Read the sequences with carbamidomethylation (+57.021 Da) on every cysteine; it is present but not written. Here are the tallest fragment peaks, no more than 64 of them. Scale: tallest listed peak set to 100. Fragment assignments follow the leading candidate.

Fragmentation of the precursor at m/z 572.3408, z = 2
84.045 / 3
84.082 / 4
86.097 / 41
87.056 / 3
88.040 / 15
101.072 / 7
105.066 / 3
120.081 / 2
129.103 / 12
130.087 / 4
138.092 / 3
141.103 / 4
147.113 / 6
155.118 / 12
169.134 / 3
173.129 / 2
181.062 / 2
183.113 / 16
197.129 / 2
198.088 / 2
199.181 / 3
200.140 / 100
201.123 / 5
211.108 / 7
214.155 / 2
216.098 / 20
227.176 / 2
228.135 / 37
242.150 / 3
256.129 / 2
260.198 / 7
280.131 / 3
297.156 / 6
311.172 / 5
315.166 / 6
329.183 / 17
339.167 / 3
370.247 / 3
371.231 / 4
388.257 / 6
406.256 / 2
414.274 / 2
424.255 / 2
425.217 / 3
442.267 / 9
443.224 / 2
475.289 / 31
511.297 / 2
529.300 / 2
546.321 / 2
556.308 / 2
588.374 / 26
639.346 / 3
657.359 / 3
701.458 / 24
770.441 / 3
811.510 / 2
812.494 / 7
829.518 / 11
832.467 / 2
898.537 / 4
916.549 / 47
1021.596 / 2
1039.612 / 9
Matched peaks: 200.140 = a2; 916.549 = y8; 86.097 = Imm-L/I; 228.135 = b2; 475.289 = y4; 588.374 = y5; 701.458 = y6; 216.098 = internal SQ; 329.183 = internal LSQ; 183.113 = internal LS-H2O; 129.103 = y1-H2O; 829.518 = y7; 442.267 = internal LSQI; 812.494 = y7-NH3; 101.072 = Imm-Q; 211.108 = b2-NH3; 260.198 = y2; 315.166 = b3; 147.113 = y1; 297.156 = b3-H2O; 388.257 = y3; 311.172 = internal LSQ-H2O; 201.123 = internal LS; 130.087 = y1-NH3; 84.082 = Imm-K-NH3; 371.231 = y3-NH3; 898.537 = y8-H2O; 242.150 = internal QI; 370.247 = y3-H2O; 425.217 = b4-H2O; 84.045 = Imm-Q-NH3; 87.056 = a1; 199.181 = internal II-CO; 406.256 = y7-H2O++; 227.176 = internal II; 214.155 = internal QI-CO; 556.308 = b5; 811.510 = y7-H2O; 173.129 = internal LS-CO; 198.088 = internal SQ-H2O; 443.224 = b4
Best match: NLSQIISQLK, almost certain, 99%
PTMs: none; Formula: C50H90N14O16; Intensity explained: 86%; Source protein: PCI domain-containing protein (FUG_LOCUS562620, A0A2H3GPT9); Observed mass: 1142.667 Da

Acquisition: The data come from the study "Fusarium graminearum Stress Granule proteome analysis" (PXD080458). Taxon: Fusarium graminearum. Sample conditions: extract: stress granule-enriched fraction. Enzyme: trypsin. Instrument | Q Exactive.